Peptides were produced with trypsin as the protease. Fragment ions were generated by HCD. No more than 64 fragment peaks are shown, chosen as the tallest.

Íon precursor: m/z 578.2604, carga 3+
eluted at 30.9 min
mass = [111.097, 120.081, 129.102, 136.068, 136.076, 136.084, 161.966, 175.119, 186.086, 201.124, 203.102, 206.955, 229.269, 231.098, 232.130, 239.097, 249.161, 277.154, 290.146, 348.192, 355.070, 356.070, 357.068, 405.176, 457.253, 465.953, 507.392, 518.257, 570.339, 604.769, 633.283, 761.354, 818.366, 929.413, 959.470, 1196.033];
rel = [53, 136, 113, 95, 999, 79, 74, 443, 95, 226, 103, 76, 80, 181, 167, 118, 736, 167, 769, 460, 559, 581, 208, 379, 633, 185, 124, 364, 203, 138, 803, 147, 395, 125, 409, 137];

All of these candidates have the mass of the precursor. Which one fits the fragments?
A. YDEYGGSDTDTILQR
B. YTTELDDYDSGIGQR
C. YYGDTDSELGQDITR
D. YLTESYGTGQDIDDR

D
How many b and y ions does each candidate match? 1 for A, 1 for B, 1 for C and 8 for D.

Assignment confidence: near certain
Peaks accounted for: 175.12 -> y1 | 290.15 -> y2 | 405.18 -> y3 | 518.26 -> y4 | 633.28 -> y5 | 761.35 -> y6 | 818.37 -> y7 | 277.15 -> b2 | 604.77 -> y11-H2O^2 | 249.16 -> a2 | 186.09 -> int GQ | 203.10 -> int TE-CO | 231.10 -> int TE | 136.08 -> immonium Y